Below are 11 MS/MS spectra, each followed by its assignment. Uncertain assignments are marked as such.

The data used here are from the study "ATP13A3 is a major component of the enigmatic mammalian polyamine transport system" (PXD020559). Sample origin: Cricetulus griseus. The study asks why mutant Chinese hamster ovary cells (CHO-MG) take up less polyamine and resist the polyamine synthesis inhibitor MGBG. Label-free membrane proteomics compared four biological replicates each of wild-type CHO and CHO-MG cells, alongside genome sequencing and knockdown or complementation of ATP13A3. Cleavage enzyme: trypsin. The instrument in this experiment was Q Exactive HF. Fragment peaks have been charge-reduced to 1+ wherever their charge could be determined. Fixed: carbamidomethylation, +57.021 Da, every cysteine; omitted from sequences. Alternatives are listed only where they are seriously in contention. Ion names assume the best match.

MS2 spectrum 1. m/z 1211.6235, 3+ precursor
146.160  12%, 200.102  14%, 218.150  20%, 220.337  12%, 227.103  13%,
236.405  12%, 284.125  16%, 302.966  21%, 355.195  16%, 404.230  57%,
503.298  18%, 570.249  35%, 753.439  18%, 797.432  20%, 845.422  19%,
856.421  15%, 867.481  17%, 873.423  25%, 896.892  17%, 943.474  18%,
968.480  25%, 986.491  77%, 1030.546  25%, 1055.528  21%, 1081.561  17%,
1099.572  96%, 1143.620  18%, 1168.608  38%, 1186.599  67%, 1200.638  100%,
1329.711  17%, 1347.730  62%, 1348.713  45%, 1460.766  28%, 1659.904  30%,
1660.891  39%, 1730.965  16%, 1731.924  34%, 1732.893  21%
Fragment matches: 218.150 y2 | 404.230 y3 | 503.298 y4 | 753.439 y6 | 867.481 y7 | 1030.546 y8 | 1143.620 y9 | 1200.638 y10 | 1347.730 y11 | 1659.904 y14 | 1730.965 y15 | 355.195 b4 | 873.423 b9 | 986.491 b10 | 1099.572 b11 | 1186.599 b12 | 968.480 b10-H2O | 1081.561 b11-H2O | 1168.608 b12-H2O | 845.422 a9 | 200.102 int AQ | 227.103 int PE | 284.125 int PEG | 570.249 int PEGSAQ
Best match: LPSGLGCSTILSPEGSAQFAAQIFGLYNHLVWAK - 90%

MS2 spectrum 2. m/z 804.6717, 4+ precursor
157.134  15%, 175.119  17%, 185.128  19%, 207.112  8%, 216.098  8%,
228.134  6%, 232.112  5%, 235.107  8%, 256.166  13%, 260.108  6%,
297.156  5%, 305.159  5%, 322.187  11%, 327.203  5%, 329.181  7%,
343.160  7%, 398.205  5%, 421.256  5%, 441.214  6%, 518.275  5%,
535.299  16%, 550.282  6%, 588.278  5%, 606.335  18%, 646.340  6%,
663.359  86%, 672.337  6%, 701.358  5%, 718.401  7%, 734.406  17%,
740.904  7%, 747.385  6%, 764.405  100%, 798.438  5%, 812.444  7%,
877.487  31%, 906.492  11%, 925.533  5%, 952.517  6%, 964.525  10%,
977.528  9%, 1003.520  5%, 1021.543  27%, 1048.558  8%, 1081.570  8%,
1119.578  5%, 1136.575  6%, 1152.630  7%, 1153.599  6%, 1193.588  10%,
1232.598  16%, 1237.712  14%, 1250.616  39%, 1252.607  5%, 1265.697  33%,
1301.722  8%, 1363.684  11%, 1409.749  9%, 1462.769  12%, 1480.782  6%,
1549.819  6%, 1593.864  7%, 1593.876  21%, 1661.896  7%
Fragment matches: 175.119 y1 | 322.187 y2 | 421.256 y3 | 535.299 y4 | 606.335 y5 | 663.359 y6 | 764.405 y7 | 877.487 y8 | 964.525 y9 | 1021.543 y10 | 1136.575 y11 | 1193.588 y12 | 1250.616 y13 | 1363.684 y14 | 1462.769 y15 | 185.128 b2 | 256.166 b3 | 327.203 b4 | 1152.630 b11 | 1265.697 b12 | 1480.782 b14 | 740.904 b14++ | 1593.876 b15 | 305.159 y2-NH3 | 518.275 y4-NH3 | 646.340 y6-NH3 | 747.385 y7-NH3 | 1003.520 y10-H2O | 1232.598 y13-H2O | 157.134 a2 | 1237.712 a12 | 207.112 int AY-CO | 216.098 int TN | 228.134 int NL | 232.112 int CV-CO | 235.107 int AY | 260.108 int CV | 329.181 int ITN | 343.160 int IGGD
Best match: LAAAYNLLQHGITNLCVIGGDGSLTGANVFR - 99%

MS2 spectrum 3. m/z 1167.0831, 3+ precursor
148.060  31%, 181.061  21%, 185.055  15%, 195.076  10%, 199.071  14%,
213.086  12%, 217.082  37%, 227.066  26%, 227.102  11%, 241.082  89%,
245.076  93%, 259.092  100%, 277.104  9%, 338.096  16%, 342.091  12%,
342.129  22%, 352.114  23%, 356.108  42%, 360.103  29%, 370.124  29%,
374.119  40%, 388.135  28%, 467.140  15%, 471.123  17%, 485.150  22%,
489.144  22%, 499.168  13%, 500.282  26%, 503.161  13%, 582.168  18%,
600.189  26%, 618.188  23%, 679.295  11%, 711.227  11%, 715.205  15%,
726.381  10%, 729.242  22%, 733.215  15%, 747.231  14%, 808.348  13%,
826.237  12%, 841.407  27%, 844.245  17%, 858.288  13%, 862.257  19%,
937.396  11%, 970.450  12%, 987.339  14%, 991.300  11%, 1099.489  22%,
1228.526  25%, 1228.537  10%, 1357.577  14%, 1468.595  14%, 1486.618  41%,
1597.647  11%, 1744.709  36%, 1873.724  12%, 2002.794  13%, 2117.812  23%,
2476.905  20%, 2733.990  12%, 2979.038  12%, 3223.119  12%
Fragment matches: 148.060 y1 | 277.104 y2 | 500.282 b4 | 726.381 b6 | 841.407 b7 | 970.450 b8 | 1099.489 b9 | 1228.537 b10 | 1357.577 b11 | 679.295 b11++ | 1486.618 b12 | 808.348 b13++ | 1744.709 b14 | 1873.724 b15 | 2002.794 b16 | 2117.812 b17 | 2476.905 b20 | 2979.038 b24 | 3223.119 b26 | 259.092 y2-H2O | 374.119 y3-H2O | 503.161 y4-H2O | 618.188 y5-H2O | 747.231 y6-H2O | 1468.595 b12-H2O | 1597.647 b13-H2O | 342.091 int DED-H2O | 342.129 int PED | 360.103 int DED | 370.124 int EEE-H2O | 388.135 int EEE | 489.144 int EDED
Best match: KKNEPEDEEEEEEEEEDEDDEEEDEDEE - 99%

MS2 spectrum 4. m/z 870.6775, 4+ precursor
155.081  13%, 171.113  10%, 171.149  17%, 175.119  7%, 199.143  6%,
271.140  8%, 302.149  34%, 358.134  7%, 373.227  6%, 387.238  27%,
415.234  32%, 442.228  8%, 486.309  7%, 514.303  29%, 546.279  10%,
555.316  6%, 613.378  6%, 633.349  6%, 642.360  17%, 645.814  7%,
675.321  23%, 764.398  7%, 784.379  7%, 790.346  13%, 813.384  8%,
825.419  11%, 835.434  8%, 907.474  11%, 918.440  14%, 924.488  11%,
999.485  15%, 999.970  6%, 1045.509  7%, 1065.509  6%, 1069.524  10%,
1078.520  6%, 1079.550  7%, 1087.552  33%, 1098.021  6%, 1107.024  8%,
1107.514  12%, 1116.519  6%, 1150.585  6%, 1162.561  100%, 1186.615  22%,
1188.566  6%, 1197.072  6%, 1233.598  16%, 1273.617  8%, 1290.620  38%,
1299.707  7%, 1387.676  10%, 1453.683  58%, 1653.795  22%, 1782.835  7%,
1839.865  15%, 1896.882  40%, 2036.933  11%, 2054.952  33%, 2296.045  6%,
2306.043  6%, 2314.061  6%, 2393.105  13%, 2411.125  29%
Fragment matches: 175.119 y1 | 546.279 y4 | 675.321 y5 | 790.346 y6 | 918.440 y7 | 1065.509 y8 | 1162.561 y9 | 1233.598 y10 | 1290.620 y11 | 645.814 y11++ | 1453.683 y12 | 1653.795 y14 | 1782.835 y15 | 1839.865 y16 | 1896.882 y17 | 2054.952 y19 | 1107.024 y21++ | 2314.061 y22 | 2411.125 y23 | 199.143 b2 | 2036.933 y19-H2O | 2296.045 y22-H2O | 2393.105 y23-H2O | 171.149 a2 | 155.081 int PG | 302.149 int PGF | 358.134 int QGGD | 415.234 int PGFI | 514.303 int PGFIV | 642.360 int PGFIVQ
Best match: VVPGFIVQGGDPTGTGTGGESIYGAPFKDEFHSR - 99%

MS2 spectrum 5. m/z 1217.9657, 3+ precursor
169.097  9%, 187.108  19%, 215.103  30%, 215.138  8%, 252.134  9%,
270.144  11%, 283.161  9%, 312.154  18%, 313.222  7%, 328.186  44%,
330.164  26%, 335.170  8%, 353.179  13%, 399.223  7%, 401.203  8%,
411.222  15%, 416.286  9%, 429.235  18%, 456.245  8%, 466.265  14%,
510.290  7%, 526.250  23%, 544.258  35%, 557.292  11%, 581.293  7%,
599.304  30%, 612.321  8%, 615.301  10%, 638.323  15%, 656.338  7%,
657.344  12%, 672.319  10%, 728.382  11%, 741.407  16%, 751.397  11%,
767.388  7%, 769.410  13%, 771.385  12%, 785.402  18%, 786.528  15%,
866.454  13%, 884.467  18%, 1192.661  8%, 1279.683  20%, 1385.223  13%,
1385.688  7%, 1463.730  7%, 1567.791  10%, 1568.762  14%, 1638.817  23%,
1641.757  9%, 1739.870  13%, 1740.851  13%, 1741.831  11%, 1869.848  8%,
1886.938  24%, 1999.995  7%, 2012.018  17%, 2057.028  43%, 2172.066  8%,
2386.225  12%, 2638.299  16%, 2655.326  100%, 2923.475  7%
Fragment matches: 416.286 y4 | 1192.661 y11 | 1279.683 y12 | 1567.791 y14 | 1638.817 y15 | 1739.870 y16 | 1886.938 y17 | 1999.995 y18 | 2057.028 y19 | 2172.066 y20 | 2386.225 y22 | 2655.326 y25 | 215.103 b2 | 328.186 b3 | 429.235 b4 | 544.258 b5 | 657.344 b6 | 728.382 b7 | 785.402 b8 | 884.467 b9 | 2638.299 y25-NH3 | 411.222 b4-H2O | 526.250 b5-H2O | 767.388 b8-H2O | 866.454 b9-H2O | 187.108 a2 | 169.097 int PA | 215.138 int IT | 252.134 int PAT-H2O | 270.144 int PAT | 312.154 int ITD-H2O | 330.164 int ITD | 399.223 int IDGI | 401.203 int TDIA | 599.304 int PATTID
Best match: DVITDIAGVIPATTIDGIFTACQSGSFDKLEAVVK - 99%

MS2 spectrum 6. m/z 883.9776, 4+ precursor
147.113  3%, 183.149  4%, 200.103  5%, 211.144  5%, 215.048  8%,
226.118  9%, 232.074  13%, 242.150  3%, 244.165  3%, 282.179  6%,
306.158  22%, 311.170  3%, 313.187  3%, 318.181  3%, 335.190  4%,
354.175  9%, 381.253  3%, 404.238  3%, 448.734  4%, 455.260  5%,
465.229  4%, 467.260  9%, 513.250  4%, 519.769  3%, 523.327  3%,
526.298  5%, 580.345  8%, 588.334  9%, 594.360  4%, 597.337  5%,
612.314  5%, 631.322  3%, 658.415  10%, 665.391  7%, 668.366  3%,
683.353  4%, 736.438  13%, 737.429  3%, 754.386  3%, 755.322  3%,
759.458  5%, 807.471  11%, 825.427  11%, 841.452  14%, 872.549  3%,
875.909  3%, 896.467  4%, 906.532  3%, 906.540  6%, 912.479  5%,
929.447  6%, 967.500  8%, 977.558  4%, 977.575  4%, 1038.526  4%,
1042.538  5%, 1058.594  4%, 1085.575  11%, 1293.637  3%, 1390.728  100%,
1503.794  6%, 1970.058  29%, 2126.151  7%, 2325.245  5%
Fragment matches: 306.158 y2 | 631.322 y5 | 841.452 y7 | 1390.728 y12 | 1970.058 y17 | 2126.151 y19 | 2325.245 y21 | 232.074 b2 | 513.250 b5 | 612.314 b6 | 683.353 b7 | 754.386 b8 | 825.427 b9 | 896.467 b10 | 967.500 b11 | 1038.526 b12 | 183.149 int PL-CO | 200.103 int AQ | 211.144 int PL | 226.118 int PQ | 242.150 int QL | 282.179 int PLA | 313.187 int AVAA | 354.175 int PQQ | 455.260 int LPPF | 467.260 int PQQL | 580.345 int PQQLL
Best match: ACPLAVAAAAAAVAAQGVPQQLLPPFHAPLPIDMR - 99%

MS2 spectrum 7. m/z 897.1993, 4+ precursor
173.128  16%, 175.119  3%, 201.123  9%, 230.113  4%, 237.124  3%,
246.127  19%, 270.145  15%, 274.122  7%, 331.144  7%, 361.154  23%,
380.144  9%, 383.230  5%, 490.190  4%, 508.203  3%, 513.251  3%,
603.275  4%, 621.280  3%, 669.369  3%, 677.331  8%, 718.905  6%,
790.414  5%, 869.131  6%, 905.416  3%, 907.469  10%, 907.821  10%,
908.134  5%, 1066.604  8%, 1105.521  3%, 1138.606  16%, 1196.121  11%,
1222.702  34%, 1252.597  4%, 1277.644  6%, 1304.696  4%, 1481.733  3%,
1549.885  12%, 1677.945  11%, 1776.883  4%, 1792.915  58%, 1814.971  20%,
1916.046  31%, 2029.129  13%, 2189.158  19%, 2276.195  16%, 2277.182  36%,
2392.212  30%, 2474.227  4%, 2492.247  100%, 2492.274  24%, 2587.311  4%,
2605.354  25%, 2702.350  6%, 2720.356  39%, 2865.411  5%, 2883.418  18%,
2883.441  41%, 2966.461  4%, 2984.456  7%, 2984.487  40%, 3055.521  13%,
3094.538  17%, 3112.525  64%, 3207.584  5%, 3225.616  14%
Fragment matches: 175.119 y1 | 1066.604 y10 | 1222.702 y11 | 669.369 y12++ | 718.905 y13++ | 1549.885 y14 | 1677.945 y15 | 1916.046 y17 | 2029.129 y18 | 2189.158 y19 | 2276.195 y20 | 1138.606 y20++ | 1196.121 y21++ | 2492.274 y22 | 2605.354 y23 | 869.131 y23+++ | 2720.356 y24 | 907.469 y24+++ | 2883.441 y25 | 2984.487 y26 | 3055.521 y27 | 3112.525 y28 | 3225.616 y29 | 201.123 b2 | 361.154 b3 | 2474.227 y22-H2O | 2587.311 y23-H2O | 2702.350 y24-H2O | 2865.411 y25-H2O | 2966.461 y26-H2O | 3094.538 y28-H2O | 3207.584 y29-H2O | 513.251 b5-H2O | 173.128 a2 | 230.113 int QT | 246.127 int LC-CO | 274.122 int LC | 331.144 int CIG | 380.144 int TYD | 2277.182 y20 isotope
Best match: SLCIGATYDITDSCITHQIVDRPGQQTPIIGR - 99%

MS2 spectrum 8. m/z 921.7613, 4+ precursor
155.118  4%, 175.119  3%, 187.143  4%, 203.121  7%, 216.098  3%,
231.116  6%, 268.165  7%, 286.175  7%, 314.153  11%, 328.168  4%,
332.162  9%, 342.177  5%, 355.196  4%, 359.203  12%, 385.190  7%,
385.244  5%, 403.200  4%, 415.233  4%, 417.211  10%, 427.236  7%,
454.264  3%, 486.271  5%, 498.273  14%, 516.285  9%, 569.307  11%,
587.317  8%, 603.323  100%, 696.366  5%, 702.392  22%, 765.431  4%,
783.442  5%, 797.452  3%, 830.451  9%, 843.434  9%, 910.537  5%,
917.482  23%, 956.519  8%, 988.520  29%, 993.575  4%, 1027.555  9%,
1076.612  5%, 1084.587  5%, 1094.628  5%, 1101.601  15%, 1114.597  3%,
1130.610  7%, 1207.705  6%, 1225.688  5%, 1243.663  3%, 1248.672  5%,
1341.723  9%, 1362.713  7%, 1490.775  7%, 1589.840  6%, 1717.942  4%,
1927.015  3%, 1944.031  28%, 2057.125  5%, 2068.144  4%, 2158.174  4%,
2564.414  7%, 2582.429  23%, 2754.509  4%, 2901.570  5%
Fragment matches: 175.119 y1 | 359.203 y3 | 603.323 y5 | 702.392 y6 | 830.451 y7 | 917.482 y8 | 988.520 y9 | 1101.601 y10 | 1248.672 y11 | 1362.713 y12 | 1490.775 y13 | 1589.840 y14 | 1717.942 y15 | 1944.031 y17 | 2057.125 y18 | 2158.174 y19 | 2582.429 y23 | 2754.509 y25 | 2901.570 y26 | 231.116 b2 | 332.162 b3 | 516.285 b5 | 783.442 b8 | 342.177 y3-NH3 | 1927.015 y17-NH3 | 2564.414 y23-H2O | 314.153 b3-H2O | 427.236 b4-H2O | 498.273 b5-H2O | 765.431 b8-H2O | 1084.587 b11-H2O | 203.121 a2 | 216.098 int SQ | 268.165 int PGL | 286.175 int TIA | 355.196 int PEK | 415.233 int PGLF | 417.211 int FATP | 454.264 int PEKV | 486.271 int PGLFA | 587.317 int PGLFAT | 696.366 int PEKVQN
Best match: VMTIAPGLFATPLLTTLPEKVQNFLASQVPFPSR - 99%

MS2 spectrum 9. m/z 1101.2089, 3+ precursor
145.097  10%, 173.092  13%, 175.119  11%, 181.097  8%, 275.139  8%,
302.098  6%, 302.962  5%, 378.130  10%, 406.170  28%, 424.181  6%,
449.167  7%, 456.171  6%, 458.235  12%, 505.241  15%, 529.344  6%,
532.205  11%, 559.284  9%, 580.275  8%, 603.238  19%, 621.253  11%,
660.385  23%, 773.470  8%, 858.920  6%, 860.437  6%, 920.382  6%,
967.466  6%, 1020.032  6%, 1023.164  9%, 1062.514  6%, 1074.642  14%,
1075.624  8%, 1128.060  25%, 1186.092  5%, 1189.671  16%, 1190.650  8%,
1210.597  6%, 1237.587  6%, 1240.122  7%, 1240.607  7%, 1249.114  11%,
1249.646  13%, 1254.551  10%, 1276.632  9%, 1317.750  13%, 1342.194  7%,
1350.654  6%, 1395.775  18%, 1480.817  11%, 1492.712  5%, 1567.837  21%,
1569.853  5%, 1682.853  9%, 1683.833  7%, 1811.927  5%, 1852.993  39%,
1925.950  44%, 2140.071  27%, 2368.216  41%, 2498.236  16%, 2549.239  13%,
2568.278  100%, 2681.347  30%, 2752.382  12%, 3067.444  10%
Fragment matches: 175.119 y1 | 529.344 y4 | 660.385 y5 | 773.470 y6 | 1074.642 y9 | 1189.671 y10 | 1317.750 y11 | 1480.817 y12 | 1567.837 y13 | 1682.853 y14 | 1811.927 y15 | 1925.950 y16 | 1020.032 y17++ | 2140.071 y18 | 1128.060 y19++ | 2368.216 y20 | 1249.114 y21++ | 2568.278 y22 | 2681.347 y23 | 2752.382 y24 | 173.092 b2 | 621.253 b6 | 1240.122 y21-H2O++ | 1240.607 y21-NH3++ | 532.205 b5-H2O | 603.238 b6-H2O | 145.097 a2 | 302.098 int DDA | 378.130 int FDD | 449.167 int AFDD
Best match: TAFDDAIAELDTLNEDSYKDSTLIMQLLR - 99%

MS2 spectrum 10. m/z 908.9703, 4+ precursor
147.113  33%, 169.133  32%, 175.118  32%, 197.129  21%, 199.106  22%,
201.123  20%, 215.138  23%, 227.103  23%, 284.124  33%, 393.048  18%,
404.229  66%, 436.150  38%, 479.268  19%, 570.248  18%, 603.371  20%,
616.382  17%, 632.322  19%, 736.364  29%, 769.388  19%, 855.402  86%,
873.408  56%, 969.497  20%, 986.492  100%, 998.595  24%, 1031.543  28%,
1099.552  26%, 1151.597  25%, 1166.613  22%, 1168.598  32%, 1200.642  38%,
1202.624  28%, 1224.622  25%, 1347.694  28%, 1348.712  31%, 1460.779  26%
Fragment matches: 147.113 y1 | 404.229 y3 | 616.382 y5 | 1200.642 y10 | 1347.694 y11 | 1460.779 y12 | 873.408 b9 | 986.492 b10 | 201.123 y2-NH3 | 1166.613 y21-H2O++ | 855.402 b9-H2O | 1168.598 b12-H2O | 197.129 int TI-H2O | 199.106 int PE-CO | 215.138 int TI | 227.103 int PE | 284.124 int PEG | 570.248 int PEGSAQ
Best match: LPSGLGCSTILSPEGSAQFAAQIFGLYNHLVWAK - 60%

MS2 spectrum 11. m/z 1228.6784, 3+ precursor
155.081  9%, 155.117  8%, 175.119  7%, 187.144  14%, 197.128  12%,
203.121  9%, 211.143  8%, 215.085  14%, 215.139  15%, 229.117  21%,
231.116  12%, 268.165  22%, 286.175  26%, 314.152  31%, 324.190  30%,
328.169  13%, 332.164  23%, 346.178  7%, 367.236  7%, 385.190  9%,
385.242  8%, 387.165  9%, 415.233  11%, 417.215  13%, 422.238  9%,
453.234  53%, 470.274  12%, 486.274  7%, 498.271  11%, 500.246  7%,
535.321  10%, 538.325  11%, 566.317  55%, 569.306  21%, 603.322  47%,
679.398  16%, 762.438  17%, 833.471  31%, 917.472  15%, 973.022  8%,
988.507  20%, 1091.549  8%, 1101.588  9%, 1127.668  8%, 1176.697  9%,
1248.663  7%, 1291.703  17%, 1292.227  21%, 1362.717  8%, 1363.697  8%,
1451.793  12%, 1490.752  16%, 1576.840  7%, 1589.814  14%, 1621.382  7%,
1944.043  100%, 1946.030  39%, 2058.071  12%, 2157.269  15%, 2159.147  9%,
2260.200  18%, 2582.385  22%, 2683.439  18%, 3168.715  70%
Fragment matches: 175.119 y1 | 603.322 y5 | 917.472 y8 | 988.507 y9 | 1101.588 y10 | 1248.663 y11 | 1362.717 y12 | 1490.752 y13 | 1589.814 y14 | 1944.043 y17 | 2582.385 y23 | 1291.703 y23++ | 2683.439 y24 | 3168.715 y29 | 231.116 b2 | 332.164 b3 | 1292.227 b24++ | 314.152 b3-H2O | 498.271 b5-H2O | 203.121 a2 | 155.081 int PG | 187.144 int TI-CO | 197.128 int VP | 211.143 int PL | 215.139 int TI | 268.165 int PGL | 286.175 int TIA | 346.178 int MTI | 415.233 int PGLF | 417.215 int MTIA
Best match: VMTIAPGLFATPLLTTLPEKVQNFLASQVPFPSR - 90%